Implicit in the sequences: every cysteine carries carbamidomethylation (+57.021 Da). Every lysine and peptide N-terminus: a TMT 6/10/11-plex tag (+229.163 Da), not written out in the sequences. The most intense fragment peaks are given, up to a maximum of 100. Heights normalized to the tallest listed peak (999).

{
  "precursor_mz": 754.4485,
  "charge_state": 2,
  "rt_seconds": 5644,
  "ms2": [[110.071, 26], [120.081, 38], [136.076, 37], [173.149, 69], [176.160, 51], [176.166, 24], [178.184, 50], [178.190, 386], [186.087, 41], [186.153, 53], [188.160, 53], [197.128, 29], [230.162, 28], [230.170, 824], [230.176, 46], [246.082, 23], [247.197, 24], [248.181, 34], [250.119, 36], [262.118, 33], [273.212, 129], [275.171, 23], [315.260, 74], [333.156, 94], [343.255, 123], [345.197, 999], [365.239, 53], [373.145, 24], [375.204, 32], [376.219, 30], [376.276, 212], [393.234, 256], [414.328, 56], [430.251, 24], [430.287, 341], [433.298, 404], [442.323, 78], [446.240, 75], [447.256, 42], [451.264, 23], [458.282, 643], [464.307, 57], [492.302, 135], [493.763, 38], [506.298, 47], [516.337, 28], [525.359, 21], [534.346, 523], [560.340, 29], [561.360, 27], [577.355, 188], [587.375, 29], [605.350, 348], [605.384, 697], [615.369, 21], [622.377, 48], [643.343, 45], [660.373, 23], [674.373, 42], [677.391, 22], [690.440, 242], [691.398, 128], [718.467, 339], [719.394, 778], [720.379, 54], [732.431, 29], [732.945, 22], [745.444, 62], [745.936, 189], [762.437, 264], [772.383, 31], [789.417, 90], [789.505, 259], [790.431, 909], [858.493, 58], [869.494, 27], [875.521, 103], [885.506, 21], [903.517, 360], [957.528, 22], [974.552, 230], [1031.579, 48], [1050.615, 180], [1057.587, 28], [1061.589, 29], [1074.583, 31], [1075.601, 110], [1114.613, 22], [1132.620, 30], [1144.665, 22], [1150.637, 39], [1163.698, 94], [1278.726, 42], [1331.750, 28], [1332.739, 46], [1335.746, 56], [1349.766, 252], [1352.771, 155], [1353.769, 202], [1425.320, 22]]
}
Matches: {"DLFNAIATGK": "99%"}
PTMs: only the fixed ones
Elemental formula: C63[13C]8H116N14[15N]2O19
Precursor mass error: +0.8 ppm
Matched intensity: 71%
Bonds covered: 9 of 9
Protein match: Catalase (CAT, P04040)
Location: 264-273
Protein's organism: Homo sapiens
Observed mass: 1506.882 Da
Order not shown by the fragments: none
Fragment matches: {"imm. F": 120.08, "internal NA": 186.09, "intact tag": 230.17, "internal FN": 262.12, "internal FNA": 333.16, "b1": 345.20, "internal LFN": 375.20, "y1": 376.28, "a2": 430.29, "y2": 433.30, "internal LFNA": 446.24, "b2": 458.28, "y3-H2O": 516.34, "y3": 534.35, "a3": 577.36, "y4-H2O": 587.38, "b3": 605.35, "y4": 605.38, "a4": 691.40, "y5": 718.47, "b4": 719.39, "p-H2O^2": 745.44, "p-NH3^2": 745.94, "a5": 762.44, "y6": 789.51, "b5": 790.43, "a6": 875.52, "b6-H2O": 885.51, "b6": 903.52, "b7-NH3": 957.53, "b7": 974.55, "y8": 1050.62, "b8-H2O": 1057.59, "b8": 1075.60, "b9-H2O": 1114.61, "b9": 1132.62, "y9": 1163.70}

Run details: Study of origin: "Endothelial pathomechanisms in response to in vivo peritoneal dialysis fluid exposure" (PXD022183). Organism: Homo sapiens. The protease used was trypsin. Spectra were acquired by HCD fragmentation; the instrument was Q Exactive.